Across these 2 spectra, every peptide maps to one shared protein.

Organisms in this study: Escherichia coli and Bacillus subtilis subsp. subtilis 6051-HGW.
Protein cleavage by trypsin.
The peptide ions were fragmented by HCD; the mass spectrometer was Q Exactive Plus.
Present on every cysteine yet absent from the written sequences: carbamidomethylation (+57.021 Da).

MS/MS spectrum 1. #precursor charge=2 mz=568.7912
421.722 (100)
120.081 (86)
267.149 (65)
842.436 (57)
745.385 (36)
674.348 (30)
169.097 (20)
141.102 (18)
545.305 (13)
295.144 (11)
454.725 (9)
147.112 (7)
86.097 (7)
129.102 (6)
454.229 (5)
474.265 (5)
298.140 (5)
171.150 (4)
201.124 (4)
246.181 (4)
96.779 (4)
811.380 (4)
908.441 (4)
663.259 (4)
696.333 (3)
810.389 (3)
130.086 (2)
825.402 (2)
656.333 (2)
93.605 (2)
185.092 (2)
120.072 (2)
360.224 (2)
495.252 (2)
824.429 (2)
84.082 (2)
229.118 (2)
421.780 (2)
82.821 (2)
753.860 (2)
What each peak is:
147.112  y1 +K
246.181  y2 +V
360.224  y4 +GG
474.265  y5 +N
545.305  y6 +A
674.348  y7 +E
745.385  y8 +A
842.436  y9 +P
421.722  y9++
495.252  y10++ +F
295.144  b2 +FF
129.102  y1-H2O
130.086  y1-NH3
656.333  y7-H2O
824.429  y9-H2O
825.402  y9-NH3
267.149  a2
141.102  internal-PA-CO
169.097  internal-PA
298.140  internal-PAE
84.082  imm K-NH3
120.081  imm F
First choice: FFPAEANGGVK (99%)

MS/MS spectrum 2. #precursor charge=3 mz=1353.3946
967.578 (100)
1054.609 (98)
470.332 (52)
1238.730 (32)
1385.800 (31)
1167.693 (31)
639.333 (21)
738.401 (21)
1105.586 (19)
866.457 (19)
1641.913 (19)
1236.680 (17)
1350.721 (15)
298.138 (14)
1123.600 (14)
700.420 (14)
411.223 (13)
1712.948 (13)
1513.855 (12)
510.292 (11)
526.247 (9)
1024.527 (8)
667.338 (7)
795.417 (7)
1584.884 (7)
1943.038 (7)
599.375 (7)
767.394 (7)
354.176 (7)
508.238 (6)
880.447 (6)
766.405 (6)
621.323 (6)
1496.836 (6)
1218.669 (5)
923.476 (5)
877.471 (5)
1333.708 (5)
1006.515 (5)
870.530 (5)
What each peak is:
470.332  y4
599.375  y5 +E
700.420  y6 +T
870.530  y8 +GL
967.578  y9 +P
1054.609  y10 +S
1167.693  y11 +I
1238.730  y12 +A
1385.800  y13 +F
1513.855  y14 +Q
1584.884  y15 +A
1641.913  y16 +G
1712.948  y17 +A
1943.038  y19 +TE
526.247  b5
639.333  b6 +I
738.401  b7 +V
795.417  b8 +G
866.457  b9 +A
923.476  b10 +G
1024.527  b11 +T
1123.600  b12 +V
1236.680  b13 +L
1350.721  b14 +N
1496.836  y14-NH3
508.238  b5-H2O
621.323  b6-H2O
1006.515  b11-H2O
1105.586  b12-H2O
1218.669  b13-H2O
298.138  internal-PEA
354.176  internal-PQQ
411.223  internal-PEAI
510.292  internal-PEAIV
667.338  internal-PQQLAE
First choice: EVPEAIVGAGTVLNPQQLAEVTEAGAQFAISPGLTEPLLK (99%)

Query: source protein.
KHG/KDPG aldolase (eda, P0A957, Escherichia coli).

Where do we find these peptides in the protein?
EVPEAIVGAGTVLNPQQLAEVTEAGAQFAISPGLTEPLLK (63-102), FFPAEANGGVK (134-144).

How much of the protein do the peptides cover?
A total of 51 of 213 residues (24%).